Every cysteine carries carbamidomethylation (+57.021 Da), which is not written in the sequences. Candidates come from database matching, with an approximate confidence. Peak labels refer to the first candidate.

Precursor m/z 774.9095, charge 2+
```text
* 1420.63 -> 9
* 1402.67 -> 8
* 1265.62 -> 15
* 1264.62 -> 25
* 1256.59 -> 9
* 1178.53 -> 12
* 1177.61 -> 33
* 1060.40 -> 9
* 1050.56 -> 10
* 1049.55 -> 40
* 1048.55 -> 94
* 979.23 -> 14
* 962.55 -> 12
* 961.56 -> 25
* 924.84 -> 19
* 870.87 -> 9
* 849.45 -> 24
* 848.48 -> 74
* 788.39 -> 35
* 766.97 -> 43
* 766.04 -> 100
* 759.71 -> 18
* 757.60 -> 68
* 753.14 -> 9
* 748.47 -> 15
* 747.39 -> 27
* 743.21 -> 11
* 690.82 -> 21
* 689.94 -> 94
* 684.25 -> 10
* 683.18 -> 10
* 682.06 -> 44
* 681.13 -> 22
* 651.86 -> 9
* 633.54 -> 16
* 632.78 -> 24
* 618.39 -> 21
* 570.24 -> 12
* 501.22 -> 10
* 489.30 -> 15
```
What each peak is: {"y4": 489.30, "y5": 618.39, "y6": 747.39, "y7": 848.48, "y8": 961.56, "y9": 1048.55, "y10": 1177.61, "y11": 1264.62, "y11++": 632.78, "y12++": 689.94, "b5": 501.22, "b10": 1060.40, "b13": 1402.67, "b6-H2O": 570.24, "b12-H2O": 1256.59, "parent-H2O++": 766.04, "y6 iso1": 748.47, "y7 iso1": 849.45, "y8 iso1": 962.55, "y9 iso1": 1049.55, "y10 iso1": 1178.53, "y11 iso1": 1265.62}
Likeliest peptide: GLNSESITEETLKK (prob. 99%)
Modifications: none
Mass error: +0.1 ppm
Backbone bonds with an ion: 10 of 13
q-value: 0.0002
Organism: Equus caballus
Measured neutral mass: 1547.804 Da
Residues whose order the peaks leave open: G1-L2, T11-K13

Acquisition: The material is from Equus caballus. Proteins were subjected to digestion with trypsin. MS/MS acquired on Orbitrap Fusion. Fragment masses are of low resolution, good to about 0.5 m/z.